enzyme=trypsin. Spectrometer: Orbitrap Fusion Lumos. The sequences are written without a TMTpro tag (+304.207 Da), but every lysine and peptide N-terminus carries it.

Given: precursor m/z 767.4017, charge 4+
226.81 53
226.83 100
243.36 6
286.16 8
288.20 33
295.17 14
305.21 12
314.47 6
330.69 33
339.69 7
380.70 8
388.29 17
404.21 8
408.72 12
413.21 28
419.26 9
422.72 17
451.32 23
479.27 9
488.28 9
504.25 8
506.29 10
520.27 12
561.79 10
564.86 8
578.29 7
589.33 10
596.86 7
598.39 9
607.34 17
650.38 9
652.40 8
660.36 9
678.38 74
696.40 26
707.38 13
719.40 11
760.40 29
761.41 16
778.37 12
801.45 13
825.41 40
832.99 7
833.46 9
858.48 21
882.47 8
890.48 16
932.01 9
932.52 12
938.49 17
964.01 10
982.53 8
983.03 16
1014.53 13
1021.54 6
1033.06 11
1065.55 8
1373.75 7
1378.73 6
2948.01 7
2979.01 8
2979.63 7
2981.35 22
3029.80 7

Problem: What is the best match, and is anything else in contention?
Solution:
#1 NSTAM(ox)LTTFNEVNMKPIM(ox)DLR (99%)

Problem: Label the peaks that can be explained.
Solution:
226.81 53 n/a
226.83 100 n/a
243.36 6 n/a
286.16 8 n/a
288.20 33 y2
295.17 14 n/a
305.21 12 cleaved tag
314.47 6 n/a
330.69 33 n/a
339.69 7 n/a
380.70 8 y6++
388.29 17 n/a
404.21 8 n/a
408.72 12 n/a
413.21 28 n/a
419.26 9 b1
422.72 17 n/a
451.32 23 n/a
479.27 9 n/a
488.28 9 b2-H2O
504.25 8 n/a
506.29 10 b2
520.27 12 n/a
561.79 10 n/a
564.86 8 y7-CH4SO++
578.29 7 n/a
589.33 10 b3-H2O
596.86 7 y7++
598.39 9 n/a
607.34 17 b3
650.38 9 a4
652.40 8 n/a
660.36 9 b4-H2O
678.38 74 b4
696.40 26 y6-CH4SO
707.38 13 n/a
719.40 11 y9++
760.40 29 y6
761.41 16 b5-CH4SO
778.37 12 n/a
801.45 13 y11-CH4SO++
825.41 40 b5
832.99 7 n/a
833.46 9 y11++
858.48 21 y12-CH4SO++
882.47 8 n/a
890.48 16 y12++
932.01 9 y13-CH4SO++
932.52 12 y13-CH4SO++ M+1
938.49 17 b6
964.01 10 y13++
982.53 8 y14-CH4SO++
983.03 16 y14-CH4SO++ M+1
1014.53 13 y14++
1021.54 6 b7-H2O
1033.06 11 n/a
1065.55 8 n/a
1373.75 7 n/a
1378.73 6 n/a
2948.01 7 n/a
2979.01 8 n/a
2979.63 7 n/a
2981.35 22 n/a
3029.80 7 n/a

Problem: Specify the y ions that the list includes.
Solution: y2, y6, y7, y9, y11, y12, y13 and y14.

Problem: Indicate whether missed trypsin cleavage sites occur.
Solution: It has none.

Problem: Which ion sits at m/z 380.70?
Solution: The m/z 380.70 peak is y6++, meaning the last 6 residues (PIMDLR), charge 2+.